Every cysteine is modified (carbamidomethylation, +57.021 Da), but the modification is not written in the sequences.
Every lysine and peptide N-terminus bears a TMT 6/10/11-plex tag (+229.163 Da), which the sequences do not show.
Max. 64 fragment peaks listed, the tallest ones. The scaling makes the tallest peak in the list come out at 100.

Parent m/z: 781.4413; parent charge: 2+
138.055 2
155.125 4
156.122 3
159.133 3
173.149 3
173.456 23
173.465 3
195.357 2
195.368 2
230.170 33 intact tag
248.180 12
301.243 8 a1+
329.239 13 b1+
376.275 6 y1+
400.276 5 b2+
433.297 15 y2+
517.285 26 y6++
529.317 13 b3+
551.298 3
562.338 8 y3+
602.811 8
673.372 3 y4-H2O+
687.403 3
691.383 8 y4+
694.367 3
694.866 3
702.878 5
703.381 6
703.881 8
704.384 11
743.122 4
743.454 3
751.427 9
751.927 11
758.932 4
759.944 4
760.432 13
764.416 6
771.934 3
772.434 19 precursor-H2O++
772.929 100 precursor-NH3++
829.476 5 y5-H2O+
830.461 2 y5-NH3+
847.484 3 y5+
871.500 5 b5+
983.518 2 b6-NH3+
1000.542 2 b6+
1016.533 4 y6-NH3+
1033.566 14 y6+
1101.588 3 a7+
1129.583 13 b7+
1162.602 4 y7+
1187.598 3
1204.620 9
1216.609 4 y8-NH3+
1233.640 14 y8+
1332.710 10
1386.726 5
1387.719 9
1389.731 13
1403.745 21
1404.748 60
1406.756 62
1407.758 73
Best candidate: VAEWREEGK [near certain, 99%]
Elemental formula: C64[13C]8H114N16[15N]2O20 | Theoretical neutral mass: 1560.8666 Da | Mass error: +0.9 ppm | Intensity explained: 44% | Cleavages seen: 8 of 8 | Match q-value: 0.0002 | Source protein: RuvB-like 2 (RUVBL2, Q9Y230) | Residues: 280-288 | Organism: Homo sapiens | Observed mass: 1560.868 Da

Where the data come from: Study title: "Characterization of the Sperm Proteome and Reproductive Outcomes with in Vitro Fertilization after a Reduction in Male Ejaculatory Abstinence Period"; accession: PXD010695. The sample is from Homo sapiens. Experimental condition: material: sperm from semen; clinical group: normal. The peptides come from proteins digested with trypsin. The measurements used Orbitrap Fusion as the mass spectrometer and HCD for fragmentation.